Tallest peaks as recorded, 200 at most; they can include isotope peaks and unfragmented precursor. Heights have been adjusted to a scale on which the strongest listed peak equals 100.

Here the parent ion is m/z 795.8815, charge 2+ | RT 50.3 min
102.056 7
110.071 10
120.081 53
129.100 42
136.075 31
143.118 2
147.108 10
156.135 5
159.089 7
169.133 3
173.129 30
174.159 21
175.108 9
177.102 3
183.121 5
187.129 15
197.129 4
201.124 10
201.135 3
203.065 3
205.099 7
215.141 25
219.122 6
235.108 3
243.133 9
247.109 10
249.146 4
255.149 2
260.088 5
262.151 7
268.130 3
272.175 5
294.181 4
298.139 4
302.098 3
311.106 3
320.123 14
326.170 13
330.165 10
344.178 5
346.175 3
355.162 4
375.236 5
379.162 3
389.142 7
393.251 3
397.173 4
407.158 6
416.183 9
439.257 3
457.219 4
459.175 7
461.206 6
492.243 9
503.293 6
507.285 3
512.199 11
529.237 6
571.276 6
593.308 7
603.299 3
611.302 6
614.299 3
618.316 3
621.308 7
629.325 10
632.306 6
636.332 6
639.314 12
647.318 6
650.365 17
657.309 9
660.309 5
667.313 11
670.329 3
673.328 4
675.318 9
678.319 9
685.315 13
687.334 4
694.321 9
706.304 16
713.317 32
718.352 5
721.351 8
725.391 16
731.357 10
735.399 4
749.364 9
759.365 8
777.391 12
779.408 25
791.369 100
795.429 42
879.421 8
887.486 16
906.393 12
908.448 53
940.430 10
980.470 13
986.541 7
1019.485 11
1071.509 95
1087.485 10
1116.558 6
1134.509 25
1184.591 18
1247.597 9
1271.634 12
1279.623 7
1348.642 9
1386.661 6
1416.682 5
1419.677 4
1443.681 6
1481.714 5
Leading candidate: FGDSLYEEFQISR
Match confidence: highly likely
Formula: C72H103N17O24 | Calculated mass: 1589.7362 Da | Precursor error: +7.7 ppm | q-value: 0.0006
What each peak is: 1071.509 (y8+) | 120.081 (F immonium) | 908.448 (y7+) | 136.075 (Y immonium) | 779.408 (y6+) | 1184.591 (y9+) | 650.365 (y5+) | 320.123 (b3+) | 685.315 (y11-NH3++) | 1271.634 (y10+) | 262.151 (y2+) | 205.099 (b2+) | 389.142 (b4-H2O+) | 102.056 (E immonium) | 503.293 (y4+) | 1386.661 (y11+) | 407.158 (b4+) | 1443.681 (y12+) | 260.088 (int GDS) | 375.236 (y3+) | 379.162 (a4+) | 177.102 (a2+)

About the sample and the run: The peptides result from digestion with trypsin.